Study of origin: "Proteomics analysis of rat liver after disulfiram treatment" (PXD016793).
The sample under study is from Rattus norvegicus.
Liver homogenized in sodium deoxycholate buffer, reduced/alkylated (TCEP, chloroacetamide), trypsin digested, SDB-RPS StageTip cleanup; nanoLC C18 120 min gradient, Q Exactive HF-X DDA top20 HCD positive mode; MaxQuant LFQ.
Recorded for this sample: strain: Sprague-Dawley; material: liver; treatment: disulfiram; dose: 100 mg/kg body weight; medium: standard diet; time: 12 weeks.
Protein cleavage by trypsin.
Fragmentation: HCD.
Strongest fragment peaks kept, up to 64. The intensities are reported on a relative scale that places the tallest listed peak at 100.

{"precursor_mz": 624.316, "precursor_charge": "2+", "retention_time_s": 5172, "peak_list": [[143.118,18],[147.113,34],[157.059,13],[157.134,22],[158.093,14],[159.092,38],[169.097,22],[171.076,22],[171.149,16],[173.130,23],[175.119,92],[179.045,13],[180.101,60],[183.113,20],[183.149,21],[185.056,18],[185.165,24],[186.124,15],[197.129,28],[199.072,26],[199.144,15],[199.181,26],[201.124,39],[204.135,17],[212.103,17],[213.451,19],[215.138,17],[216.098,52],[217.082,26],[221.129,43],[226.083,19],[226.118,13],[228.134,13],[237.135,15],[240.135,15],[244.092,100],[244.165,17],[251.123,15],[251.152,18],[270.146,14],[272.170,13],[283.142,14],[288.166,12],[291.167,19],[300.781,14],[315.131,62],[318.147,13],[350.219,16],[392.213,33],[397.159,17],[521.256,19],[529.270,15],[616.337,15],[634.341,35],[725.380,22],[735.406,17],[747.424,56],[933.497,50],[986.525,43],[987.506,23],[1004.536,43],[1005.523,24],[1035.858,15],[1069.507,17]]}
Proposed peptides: {"NEAWILETSGK": 0.99}
PTMs: none; Chemical formula: C55H86N14O19; Cleavages seen: 9 of 10; Source protein: Secernin 3 (Scrn3, A0A0G2K189); Species: Rattus norvegicus; Neutral mass: 1246.617 Da
Marked peaks:
y1	147.113
imm W	159.092
y2-H2O	186.124
y2	204.135
a2	216.098
b2-H2O	226.083
b2	244.092
y3	291.167
b3	315.131
y4	392.213
y5	521.256
y6-H2O	616.337
y6	634.341
y7	747.424
y8	933.497
y9-H2O	986.525
y9-NH3	987.506
y9	1004.536